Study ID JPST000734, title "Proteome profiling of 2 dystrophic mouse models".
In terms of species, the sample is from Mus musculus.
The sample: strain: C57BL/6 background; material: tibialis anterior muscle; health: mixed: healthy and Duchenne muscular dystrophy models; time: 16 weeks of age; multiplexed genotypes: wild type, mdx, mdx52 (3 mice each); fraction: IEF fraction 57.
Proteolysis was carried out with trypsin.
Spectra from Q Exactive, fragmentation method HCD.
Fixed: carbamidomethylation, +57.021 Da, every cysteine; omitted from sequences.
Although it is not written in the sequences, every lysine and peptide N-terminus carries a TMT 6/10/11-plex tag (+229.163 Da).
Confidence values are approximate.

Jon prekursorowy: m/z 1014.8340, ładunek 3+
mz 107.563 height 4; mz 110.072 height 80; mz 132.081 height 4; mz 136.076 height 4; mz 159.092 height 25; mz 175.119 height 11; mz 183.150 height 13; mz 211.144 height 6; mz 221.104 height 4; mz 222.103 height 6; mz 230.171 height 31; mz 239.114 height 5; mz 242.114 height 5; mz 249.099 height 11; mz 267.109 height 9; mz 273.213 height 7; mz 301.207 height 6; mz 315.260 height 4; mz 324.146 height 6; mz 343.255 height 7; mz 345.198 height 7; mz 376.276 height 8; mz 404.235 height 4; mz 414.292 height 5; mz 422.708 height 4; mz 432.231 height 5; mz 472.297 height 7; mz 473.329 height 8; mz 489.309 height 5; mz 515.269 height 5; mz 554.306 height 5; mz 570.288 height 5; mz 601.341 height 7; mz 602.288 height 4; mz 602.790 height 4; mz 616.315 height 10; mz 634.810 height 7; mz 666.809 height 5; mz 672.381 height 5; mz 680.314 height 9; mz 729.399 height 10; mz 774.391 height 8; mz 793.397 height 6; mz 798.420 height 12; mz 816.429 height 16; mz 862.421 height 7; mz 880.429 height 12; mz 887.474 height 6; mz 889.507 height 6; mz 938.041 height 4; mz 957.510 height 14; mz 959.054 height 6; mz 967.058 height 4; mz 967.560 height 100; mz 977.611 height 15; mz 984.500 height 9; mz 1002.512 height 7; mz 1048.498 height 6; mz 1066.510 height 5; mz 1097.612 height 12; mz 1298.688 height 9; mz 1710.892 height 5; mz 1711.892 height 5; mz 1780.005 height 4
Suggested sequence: DSM[Oxidation]TISWHEPLSDGGSPILGYHIER - 99%
Elemental formula: C131[13C]4H205N34[15N]O43S
Mass error: +1.5 ppm
Intensity explained: 52%
Neutral mass: 3041.480 Da
Residues whose order the peaks leave open: M3-T4, P10-D13, G14-S16, P17-I18, G20-Y21, H22-E24
Ions assigned:
- y1, 175.119
- y4, 554.306
- y6, 774.391
- y7, 887.474
- y9, 1097.612
- y12, 1298.688
- y16, 1710.892
- b1, 345.198
- b2, 432.231
- b4, 680.314
- b5, 793.397
- b6, 880.429
- b7, 1066.510
- b8 2+, 602.288
- b9 2+, 666.809
- y15-H2O 2+, 798.420
- b3-CH4SO, 515.269
- b4-CH4SO, 616.315
- b5-CH4SO, 729.399
- b6-CH4SO, 816.429
- b6-H2O, 862.421
- b7-CH4SO, 1002.512
- b7-H2O, 1048.498
- a2, 404.235
- int(GSP), 242.114
- Imm-H, 110.072
- Imm-Y, 136.076
- Imm-W, 159.092
- tag ion, 230.171
- b8 2+ M+1, 602.790
- y16 M+1, 1711.892